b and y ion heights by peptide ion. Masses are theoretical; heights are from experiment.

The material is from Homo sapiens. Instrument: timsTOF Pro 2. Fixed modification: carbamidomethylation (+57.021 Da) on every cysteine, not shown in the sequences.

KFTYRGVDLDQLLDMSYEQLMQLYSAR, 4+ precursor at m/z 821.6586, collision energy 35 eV
  333.19/26 y3
  491.26/4 y8^2+
  496.25/100 y4
  555.29/4 y9^2+
  609.34/38 y5
  662.34/9 b11^2+
  701.35/18 y11^2+
  718.88/9 b12^2+
  737.39/35 y6
  775.42/19 b13^2+
  832.94/10 b14^2+
  852.47/8 b7
  868.43/9 y7
  898.46/24 b15^2+
  924.44/25 y15^2+
  941.97/38 b16^2+
  967.50/16 b8
  981.52/9 y8
  1023.50/17 b17^2+
  1045.01/22 y17^2+
  1088.03/22 b18^2+
  1109.58/16 y9
  1152.05/9 b19^2+
  1208.60/16 b20^2+
  1238.62/4 y10
  1274.12/22 b21^2+
  1323.67/20 b11
  1338.15/16 b22^2+
  1394.69/16 b23^2+

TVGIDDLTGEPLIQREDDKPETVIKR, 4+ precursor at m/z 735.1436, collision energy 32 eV
  258.14/87 b3
  371.23/27 b4
  421.76/30 y7^2+
  485.81/39 y8^2+
  486.26/28 b5
  543.32/36 y9^2+
  743.40/28 y12^2+
  745.46/48 y6
  807.43/7 y13^2+
  815.41/10 b8
  842.51/8 y7
  863.98/51 y14^2+
  869.45/16 b16^2+
  920.52/31 y15^2+
  969.04/41 y16^2+
  1062.08/25 y18^2+
  1085.63/30 y9
  1112.60/100 y19^2+
  1226.66/50 y21^2+
  1284.17/18 y22^2+

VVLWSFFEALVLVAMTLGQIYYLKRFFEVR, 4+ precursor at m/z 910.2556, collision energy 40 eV
  491.29/85 y7^2+
  853.47/39 y6
  859.97/16 y13^2+
  967.04/89 y15^2+
  1068.08/100 y17^2+
  1117.61/16 y18^2+
  1174.15/16 y19^2+
  1192.64/18 b10
  1223.69/68 y20^2+
  1380.27/56 y23^2+